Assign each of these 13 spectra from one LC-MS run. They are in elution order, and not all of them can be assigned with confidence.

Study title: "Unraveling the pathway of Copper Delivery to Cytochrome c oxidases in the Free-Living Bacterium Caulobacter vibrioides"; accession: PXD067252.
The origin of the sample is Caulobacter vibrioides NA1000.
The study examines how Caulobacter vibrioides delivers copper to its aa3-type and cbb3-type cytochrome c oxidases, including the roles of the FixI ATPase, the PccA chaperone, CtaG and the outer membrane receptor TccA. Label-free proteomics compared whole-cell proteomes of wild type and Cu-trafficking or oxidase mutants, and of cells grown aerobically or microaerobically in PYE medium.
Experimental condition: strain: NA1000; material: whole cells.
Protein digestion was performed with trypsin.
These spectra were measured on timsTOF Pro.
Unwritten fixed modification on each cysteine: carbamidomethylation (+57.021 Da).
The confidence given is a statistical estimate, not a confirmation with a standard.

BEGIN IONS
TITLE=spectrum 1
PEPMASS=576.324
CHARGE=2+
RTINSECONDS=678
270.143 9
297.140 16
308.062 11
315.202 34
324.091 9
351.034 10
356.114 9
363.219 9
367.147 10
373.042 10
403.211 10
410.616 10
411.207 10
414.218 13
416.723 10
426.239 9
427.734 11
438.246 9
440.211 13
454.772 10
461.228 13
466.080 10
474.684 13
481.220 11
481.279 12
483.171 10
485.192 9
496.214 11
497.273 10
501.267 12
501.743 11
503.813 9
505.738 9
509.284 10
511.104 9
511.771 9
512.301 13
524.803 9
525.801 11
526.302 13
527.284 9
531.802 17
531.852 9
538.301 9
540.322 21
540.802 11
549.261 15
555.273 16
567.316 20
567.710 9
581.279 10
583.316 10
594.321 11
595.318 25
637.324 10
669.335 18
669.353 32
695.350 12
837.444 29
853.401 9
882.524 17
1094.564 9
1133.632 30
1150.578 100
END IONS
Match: not identified

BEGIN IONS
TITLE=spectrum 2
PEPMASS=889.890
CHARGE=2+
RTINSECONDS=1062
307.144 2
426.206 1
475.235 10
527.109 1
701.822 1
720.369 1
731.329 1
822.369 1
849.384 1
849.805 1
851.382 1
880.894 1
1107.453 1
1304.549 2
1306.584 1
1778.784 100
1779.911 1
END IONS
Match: VYDREGEPCPTPACK
Certainty: 60%
Fragment ions:
307.144,y2
475.235,y4
849.384,b7
880.894,precursor-H2O++
1304.549,b11
1778.784,precursor

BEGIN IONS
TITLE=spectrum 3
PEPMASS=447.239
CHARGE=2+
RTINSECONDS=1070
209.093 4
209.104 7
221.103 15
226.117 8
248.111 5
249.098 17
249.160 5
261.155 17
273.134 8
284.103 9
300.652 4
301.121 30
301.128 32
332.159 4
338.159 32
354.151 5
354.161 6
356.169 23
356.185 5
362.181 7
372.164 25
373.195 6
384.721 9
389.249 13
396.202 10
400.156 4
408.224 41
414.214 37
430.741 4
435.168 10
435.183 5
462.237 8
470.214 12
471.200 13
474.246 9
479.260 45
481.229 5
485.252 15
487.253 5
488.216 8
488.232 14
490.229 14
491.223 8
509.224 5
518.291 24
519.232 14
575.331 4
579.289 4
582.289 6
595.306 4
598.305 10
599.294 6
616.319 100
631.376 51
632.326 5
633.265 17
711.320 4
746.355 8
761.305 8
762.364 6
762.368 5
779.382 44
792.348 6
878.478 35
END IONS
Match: none found

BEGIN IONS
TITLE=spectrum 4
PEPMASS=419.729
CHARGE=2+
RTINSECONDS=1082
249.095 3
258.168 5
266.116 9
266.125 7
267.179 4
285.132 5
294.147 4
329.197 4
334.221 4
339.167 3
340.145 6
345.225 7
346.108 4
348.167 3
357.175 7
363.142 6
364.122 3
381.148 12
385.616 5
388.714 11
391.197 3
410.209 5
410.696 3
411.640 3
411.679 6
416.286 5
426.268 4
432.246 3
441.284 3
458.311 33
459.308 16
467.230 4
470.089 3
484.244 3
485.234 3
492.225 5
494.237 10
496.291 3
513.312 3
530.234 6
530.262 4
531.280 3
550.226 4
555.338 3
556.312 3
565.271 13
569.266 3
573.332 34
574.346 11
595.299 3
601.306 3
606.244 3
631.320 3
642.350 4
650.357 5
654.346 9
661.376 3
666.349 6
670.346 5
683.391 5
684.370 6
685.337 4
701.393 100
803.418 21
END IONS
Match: unidentified

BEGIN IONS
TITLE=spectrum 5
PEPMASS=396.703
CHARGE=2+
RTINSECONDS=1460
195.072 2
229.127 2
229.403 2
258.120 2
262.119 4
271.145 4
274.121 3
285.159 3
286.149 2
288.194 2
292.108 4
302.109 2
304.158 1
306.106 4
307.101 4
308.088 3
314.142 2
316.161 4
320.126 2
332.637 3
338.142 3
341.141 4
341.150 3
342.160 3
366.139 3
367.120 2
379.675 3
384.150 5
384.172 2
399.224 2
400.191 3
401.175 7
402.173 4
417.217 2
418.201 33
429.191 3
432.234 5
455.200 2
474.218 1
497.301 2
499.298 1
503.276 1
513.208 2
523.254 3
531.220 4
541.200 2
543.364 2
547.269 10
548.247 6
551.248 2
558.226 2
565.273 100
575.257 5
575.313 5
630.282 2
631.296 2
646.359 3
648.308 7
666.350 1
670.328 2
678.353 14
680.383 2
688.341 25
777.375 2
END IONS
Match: unknown

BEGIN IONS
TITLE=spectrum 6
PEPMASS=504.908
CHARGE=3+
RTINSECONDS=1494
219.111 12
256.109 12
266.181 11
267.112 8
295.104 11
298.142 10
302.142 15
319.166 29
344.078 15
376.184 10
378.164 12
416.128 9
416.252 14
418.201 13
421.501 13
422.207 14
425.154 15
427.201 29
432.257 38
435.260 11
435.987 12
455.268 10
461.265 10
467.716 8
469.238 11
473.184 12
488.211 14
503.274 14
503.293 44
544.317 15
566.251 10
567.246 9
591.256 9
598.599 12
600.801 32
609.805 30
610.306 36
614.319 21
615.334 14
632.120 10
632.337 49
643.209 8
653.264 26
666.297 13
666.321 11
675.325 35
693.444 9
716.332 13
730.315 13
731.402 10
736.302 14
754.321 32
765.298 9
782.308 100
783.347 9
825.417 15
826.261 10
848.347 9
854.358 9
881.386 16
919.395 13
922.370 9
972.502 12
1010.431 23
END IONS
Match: YMSRDEVEALGSR
Certainty: 99%
Fragment ions:
267.112,a2
302.142,y3-NH3
422.207,y8-NH3++
432.257,y4
473.184,int DEVE
488.211,int SRDE
503.293,y5
600.801,y11-H2O++
609.805,y11++
610.306,y11++ iso1
614.319,y6-H2O
632.337,y6
653.264,b5
666.321,y12-H2O++
675.325,y12++
731.402,y7
754.321,a6
765.298,b6-NH3
782.308,b6
881.386,b7
1010.431,b8

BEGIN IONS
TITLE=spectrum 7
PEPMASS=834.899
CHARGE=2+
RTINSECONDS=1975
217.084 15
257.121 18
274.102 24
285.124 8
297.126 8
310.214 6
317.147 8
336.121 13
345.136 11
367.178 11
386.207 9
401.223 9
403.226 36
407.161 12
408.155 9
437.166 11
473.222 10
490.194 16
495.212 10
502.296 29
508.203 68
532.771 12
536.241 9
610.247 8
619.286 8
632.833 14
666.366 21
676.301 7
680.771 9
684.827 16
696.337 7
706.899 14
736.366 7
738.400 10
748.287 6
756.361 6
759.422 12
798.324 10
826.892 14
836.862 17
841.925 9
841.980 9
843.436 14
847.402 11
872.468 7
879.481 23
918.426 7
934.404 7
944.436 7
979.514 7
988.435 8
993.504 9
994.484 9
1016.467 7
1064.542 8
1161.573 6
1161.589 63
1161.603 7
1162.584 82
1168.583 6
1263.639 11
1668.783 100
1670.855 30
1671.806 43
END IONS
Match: AYGDTPADAAAYVANAK
Certainty: 90%
Fragment ions:
274.102,int GDT
336.121,int YGD
386.207,y4-NH3
403.226,y4
407.161,b4
437.166,int YGDT
490.194,b5-H2O
502.296,y5
508.203,b5
532.771,y11++
676.301,b7
993.504,y10
1064.542,y11
1161.589,y12
1162.584,y12 iso1
1668.783,precursor

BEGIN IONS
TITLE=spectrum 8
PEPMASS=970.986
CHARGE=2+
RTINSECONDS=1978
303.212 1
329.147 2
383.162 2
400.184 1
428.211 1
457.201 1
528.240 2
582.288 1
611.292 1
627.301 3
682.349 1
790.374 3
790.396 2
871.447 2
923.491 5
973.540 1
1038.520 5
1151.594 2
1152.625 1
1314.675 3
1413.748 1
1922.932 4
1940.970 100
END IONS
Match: unidentified

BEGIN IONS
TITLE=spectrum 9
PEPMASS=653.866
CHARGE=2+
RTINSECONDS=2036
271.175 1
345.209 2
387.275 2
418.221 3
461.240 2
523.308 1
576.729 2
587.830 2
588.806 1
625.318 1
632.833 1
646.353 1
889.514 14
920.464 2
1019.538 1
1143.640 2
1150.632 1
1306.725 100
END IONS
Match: FNRPLYEVLR
Certainty: 90%
Fragment ions:
271.175,y2-NH3
387.275,y3
418.221,b3
523.308,y8++
889.514,y7
920.464,b7
1019.538,b8
1306.725,precursor

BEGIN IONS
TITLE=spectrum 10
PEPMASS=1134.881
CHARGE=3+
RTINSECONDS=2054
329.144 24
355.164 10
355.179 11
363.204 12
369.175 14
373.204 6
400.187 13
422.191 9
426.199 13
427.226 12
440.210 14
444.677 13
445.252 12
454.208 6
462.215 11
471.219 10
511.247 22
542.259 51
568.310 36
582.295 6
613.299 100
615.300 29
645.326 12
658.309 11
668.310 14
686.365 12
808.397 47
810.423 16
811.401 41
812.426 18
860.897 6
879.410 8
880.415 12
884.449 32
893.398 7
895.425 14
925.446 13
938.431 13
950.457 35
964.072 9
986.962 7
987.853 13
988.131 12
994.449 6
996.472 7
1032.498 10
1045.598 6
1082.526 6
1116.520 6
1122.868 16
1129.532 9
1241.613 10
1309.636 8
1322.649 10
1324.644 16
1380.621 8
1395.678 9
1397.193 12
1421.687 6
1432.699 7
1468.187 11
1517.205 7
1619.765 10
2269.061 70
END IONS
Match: none found

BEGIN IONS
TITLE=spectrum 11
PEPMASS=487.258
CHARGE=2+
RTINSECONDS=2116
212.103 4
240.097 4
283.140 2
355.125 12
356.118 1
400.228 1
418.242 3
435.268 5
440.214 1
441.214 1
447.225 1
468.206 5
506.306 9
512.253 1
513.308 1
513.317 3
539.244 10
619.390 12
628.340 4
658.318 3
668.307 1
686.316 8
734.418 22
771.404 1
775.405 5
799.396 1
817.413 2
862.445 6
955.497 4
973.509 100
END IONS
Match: unknown

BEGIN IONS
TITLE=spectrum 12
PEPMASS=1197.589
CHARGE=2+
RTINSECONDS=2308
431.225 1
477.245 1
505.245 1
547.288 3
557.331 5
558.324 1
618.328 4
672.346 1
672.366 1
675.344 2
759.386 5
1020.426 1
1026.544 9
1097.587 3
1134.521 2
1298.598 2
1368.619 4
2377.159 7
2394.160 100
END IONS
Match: LGAYAAAGADCLYAPAVSDPAEIK
Certainty: 90%
Fragment ions:
547.288,b6
557.331,y5
618.328,b7
672.366,y6
675.344,b8
759.386,y7
1026.544,y10
1097.587,y11
1134.521,b12
1368.619,b14
2394.160,precursor

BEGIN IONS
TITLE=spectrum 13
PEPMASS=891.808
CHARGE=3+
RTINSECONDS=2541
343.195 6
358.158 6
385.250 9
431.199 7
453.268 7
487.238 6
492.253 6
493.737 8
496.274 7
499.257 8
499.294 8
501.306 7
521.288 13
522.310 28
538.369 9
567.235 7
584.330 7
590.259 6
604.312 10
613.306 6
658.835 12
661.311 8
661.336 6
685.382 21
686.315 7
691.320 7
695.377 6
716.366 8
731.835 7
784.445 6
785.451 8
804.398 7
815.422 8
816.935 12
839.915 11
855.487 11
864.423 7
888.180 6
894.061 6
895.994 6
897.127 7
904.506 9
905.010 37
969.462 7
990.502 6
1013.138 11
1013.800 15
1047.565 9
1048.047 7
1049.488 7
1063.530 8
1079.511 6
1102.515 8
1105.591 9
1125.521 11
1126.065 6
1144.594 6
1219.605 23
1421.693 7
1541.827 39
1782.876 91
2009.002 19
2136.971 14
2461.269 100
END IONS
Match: LVPLLEANRPEDEGVWAVYPHLR
Certainty: 90%
Fragment ions:
343.195,y5++
521.288,y8++
522.310,y4
685.382,y5
784.445,y6
816.935,b15++
855.487,y7
1126.065,y19++
2009.002,y17
2461.269,y21